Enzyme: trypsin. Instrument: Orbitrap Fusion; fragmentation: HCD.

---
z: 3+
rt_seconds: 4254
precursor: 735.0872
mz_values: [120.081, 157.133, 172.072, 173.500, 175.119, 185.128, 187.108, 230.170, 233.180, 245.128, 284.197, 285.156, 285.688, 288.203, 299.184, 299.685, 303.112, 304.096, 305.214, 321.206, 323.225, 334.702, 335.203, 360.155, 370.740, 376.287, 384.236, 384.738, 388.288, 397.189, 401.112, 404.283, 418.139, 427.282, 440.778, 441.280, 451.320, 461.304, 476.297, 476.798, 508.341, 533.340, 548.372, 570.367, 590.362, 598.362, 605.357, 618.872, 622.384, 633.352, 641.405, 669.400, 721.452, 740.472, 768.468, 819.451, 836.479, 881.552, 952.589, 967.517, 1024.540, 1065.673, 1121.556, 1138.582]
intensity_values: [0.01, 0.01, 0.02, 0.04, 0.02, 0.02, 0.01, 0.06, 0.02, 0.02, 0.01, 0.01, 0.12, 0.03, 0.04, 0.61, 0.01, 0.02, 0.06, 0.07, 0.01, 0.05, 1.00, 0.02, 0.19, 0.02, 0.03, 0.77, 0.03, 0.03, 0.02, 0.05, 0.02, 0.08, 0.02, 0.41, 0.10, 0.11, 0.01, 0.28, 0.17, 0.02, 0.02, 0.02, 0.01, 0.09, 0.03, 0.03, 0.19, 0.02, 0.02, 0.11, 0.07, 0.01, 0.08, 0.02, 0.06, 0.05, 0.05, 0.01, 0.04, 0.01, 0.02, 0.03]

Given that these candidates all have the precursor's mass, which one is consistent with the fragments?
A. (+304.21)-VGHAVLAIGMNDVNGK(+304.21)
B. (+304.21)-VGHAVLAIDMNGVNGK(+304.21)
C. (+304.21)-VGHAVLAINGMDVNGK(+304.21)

Choice C ((+304.21)-VGHAVLAINGMDVNGK(+304.21)). Counting the matched b and y ions gives 20 for A, 19 for B and 24 for C.

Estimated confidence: 0.99
Peak annotations:
  451.320 y1 +K(+304.21)
  508.341 y2 +G
  622.384 y3 +N
  721.452 y4 +V
  836.479 y5 +D
  967.517 y6 +M
  1024.540 y7 +G
  1138.582 y8 +N
  404.283 b1 +(+304.21)-V
  461.304 b2 +G
  598.362 b3 +H
  299.685 b3 2+
  669.400 b4 +A
  335.203 b4 2+
  768.468 b5 +V
  384.738 b5 2+
  881.552 b6 +L
  441.280 b6 2+
  952.589 b7 +A
  476.798 b7 2+
  1065.673 b8 +I
  533.340 b8 2+
  590.362 b9 2+ +N
  618.872 b10 2+ +G
  605.357 y3-NH3
  819.451 y5-NH3
  1121.556 y8-NH3
  376.287 a1
  570.367 a3
  641.405 a4
  740.472 a5
  157.133 internal-LA-CO
  172.072 internal-NG
  185.128 internal-LA
  284.197 internal-AVL
  285.156 internal-ING
  303.112 internal-NGM
  304.096 internal-GMD
  418.139 internal-NGMD
  305.214 whole tag